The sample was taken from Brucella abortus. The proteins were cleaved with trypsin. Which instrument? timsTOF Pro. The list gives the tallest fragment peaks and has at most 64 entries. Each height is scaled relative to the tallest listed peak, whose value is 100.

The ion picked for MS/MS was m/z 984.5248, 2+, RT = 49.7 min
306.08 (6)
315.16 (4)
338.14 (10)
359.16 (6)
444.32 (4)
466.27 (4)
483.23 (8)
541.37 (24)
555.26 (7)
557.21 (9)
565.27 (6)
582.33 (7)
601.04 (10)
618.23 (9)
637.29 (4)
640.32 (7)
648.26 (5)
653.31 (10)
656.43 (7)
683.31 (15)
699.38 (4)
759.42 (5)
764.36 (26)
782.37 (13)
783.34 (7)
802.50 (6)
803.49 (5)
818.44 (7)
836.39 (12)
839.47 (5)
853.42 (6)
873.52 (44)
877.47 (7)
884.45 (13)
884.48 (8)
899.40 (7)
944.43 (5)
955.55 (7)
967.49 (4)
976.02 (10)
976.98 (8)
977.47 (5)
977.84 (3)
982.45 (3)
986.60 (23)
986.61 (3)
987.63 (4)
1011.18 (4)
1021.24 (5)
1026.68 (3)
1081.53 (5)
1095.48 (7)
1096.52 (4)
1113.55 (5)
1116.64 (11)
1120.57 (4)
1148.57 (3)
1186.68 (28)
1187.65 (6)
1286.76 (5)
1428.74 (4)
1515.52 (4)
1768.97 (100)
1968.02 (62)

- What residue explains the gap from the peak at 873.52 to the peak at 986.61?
  Peak-to-peak difference 113.09; matches leucine or isoleucine (L/I), residue mass 113.08.

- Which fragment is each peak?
  444.32 (y4), 541.37 (y5 +P), 802.50 (y7 +FN), 873.52 (y8 +A), 986.61 (y9 +L), 1186.68 (y11 +AE), 884.48 (y16(2+)), 683.31 (b6), 782.37 (b7 +V), 853.42 (b8 +A), 982.45 (b9 +E), 764.36 (b7-H2O), 836.39 (b8-NH3), 1148.57 (b11-H2O), 976.02 (precursor-NH3(2+))

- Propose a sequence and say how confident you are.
  EAPQEQVAELAFNPALLK - 99%

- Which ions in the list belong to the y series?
  y4, y5, y7, y8, y9, y11 and y16.